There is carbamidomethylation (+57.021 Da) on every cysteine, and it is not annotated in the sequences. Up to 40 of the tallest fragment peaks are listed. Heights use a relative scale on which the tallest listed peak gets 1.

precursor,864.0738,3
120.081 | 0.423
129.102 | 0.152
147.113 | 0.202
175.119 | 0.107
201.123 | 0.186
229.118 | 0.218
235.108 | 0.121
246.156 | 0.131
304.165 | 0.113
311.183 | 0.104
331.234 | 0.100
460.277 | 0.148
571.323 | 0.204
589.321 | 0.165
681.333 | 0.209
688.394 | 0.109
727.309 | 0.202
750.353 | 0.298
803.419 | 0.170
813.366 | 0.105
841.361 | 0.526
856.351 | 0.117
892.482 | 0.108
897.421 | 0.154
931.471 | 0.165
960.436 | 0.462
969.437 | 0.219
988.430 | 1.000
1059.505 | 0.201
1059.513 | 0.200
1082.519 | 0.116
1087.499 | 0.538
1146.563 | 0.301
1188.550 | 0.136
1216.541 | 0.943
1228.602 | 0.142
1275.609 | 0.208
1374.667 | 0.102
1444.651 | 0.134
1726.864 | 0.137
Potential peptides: {"PGRPSGECFVEVESQQDVEEALK": "99%"}
Mods: only the fixed ones | Elemental formula: C109H172N30O41S | Theoretical neutral mass: 2589.2017 Da | Cleavages seen: 15 of 22 | Measured neutral mass: 2589.200 Da
Identified fragments: {"120.081": "immonium F", "129.102": "y1-18", "147.113": "y1", "201.123": "int(VE-28)", "229.118": "int(VE)", "311.183": "b3", "331.234": "y3", "460.277": "y4", "589.321": "y5", "681.333": "b7", "688.394": "y6", "803.419": "y7", "813.366": "a8", "841.361": "b8", "931.471": "y8", "960.436": "a9", "988.430": "b9", "1059.505": "a10", "1087.499": "b10", "1146.563": "y10", "1188.550": "a11", "1216.541": "b11", "1275.609": "y11", "1374.667": "y12", "1444.651": "b13"}

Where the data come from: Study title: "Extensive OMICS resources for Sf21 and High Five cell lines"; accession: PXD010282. The study's record names Spodoptera frugiperda and Trichoplusia ni. Conditions of this sample: strain: Sf21; material: cells; extract: tryptic peptides, high pH reversed-phase prefractionated; method: MaxQuant Andromeda peak list, HCD FTMS. Digestion enzyme: trypsin. Fragment m/z values are singly charged equivalents where a charge could be assigned, and as recorded otherwise.